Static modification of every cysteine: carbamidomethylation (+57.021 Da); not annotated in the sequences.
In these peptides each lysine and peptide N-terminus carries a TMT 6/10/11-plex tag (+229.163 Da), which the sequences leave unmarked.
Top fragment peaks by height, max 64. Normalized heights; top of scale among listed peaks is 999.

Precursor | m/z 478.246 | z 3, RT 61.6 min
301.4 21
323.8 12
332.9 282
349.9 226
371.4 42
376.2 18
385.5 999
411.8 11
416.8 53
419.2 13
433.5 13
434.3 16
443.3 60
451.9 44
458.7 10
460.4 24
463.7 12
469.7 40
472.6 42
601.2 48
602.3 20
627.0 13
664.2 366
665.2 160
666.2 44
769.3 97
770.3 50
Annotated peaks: 385.5 [b5^2] | 664.2 [y6] | 349.9 [b4^2] | 665.2 [y6 M+1] | 769.3 [b5] | 770.3 [b5 M+1] | 601.2 [b3] | 602.3 [b3 M+1]
ID: GWQPAPPPPPC
Est. probability: 90%
Modifications: only the fixed ones
Formula: C64[13C]4H98N15[15N]O16S
Calculated monoisotopic mass: 1431.7172 Da
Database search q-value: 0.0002
Protein: Cholesterol 24-hydroxylase (Cyp46a1, Q9WVK8)
Location: 490-500
Taxon: Mus musculus
Measured neutral mass: 1431.716 Da

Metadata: The biological material was derived from Mus musculus. Digestion was done with trypsin. Fragmentation = CID. MS2 resolution: low (0.5 m/z tolerance).